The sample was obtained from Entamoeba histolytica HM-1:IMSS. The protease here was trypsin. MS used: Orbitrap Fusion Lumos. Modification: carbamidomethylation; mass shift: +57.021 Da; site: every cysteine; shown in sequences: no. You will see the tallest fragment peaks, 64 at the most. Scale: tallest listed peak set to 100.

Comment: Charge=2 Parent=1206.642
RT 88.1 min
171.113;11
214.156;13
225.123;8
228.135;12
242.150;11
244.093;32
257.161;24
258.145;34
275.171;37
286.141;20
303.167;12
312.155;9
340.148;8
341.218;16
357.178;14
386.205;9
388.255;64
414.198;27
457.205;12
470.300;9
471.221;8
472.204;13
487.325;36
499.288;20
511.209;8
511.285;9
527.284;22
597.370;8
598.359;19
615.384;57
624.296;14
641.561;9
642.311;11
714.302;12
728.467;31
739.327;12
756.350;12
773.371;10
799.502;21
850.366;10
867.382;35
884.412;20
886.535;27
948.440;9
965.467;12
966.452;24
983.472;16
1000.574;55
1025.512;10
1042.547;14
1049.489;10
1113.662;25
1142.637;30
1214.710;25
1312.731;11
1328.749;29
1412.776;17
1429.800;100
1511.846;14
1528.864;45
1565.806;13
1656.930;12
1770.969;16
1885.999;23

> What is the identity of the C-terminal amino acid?
Lysine, K.

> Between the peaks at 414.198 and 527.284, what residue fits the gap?
The gap equals 113.086 and corresponds to leucine or isoleucine (L/I), which has a residue mass of 113.084.

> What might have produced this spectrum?
GIDQLDNQVTNTINSAIQVIQK
Posterior probability: 0.99

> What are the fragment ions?
171.113 (b2); 214.156 (internal QL-CO); 228.135 (internal QV); 242.150 (internal QL); 244.093 (internal DQ); 257.161 (y2-H2O); 258.145 (a3); 275.171 (y2); 286.141 (b3); 341.218 (internal IQV); 357.178 (internal IDQ); 386.205 (a4); 388.255 (y3); 414.198 (b4); 457.205 (internal DNQV); 470.300 (y4-NH3); 471.221 (internal QLDN); 472.204 (internal DQLD); 487.325 (y4); 499.288 (a5); 527.284 (b5); 598.359 (y5-NH3); 615.384 (y5); 624.296 (b6-H2O); 642.311 (b6); 728.467 (y6); 739.327 (b7-NH3); 756.350 (b7); 799.502 (y7); 867.382 (b8-NH3); 884.412 (b8); 886.535 (y8); 965.467 (b9-H2O); 966.452 (b9-NH3); 983.472 (b9); 1000.574 (y9); 1113.662 (y10); 1214.710 (y11); 1328.749 (y12); 1412.776 (y13-NH3); 1429.800 (y13); 1511.846 (y14-NH3); 1528.864 (y14); 1656.930 (y15); 1770.969 (y16); 1885.999 (y17)

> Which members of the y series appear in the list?
y2, y3, y4, y5, y6, y7, y8, y9, y10, y11, y12, y13, y14, y15, y16 and y17.

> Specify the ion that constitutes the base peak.
The ion at m/z 1429.800 is y13, corresponding to the last 13 residues (TNTINSAIQVIQK), charge 1+.

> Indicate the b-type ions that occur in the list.
b2, b3, b4, b5, b6, b7, b8 and b9.

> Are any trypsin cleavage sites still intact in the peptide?
No, none.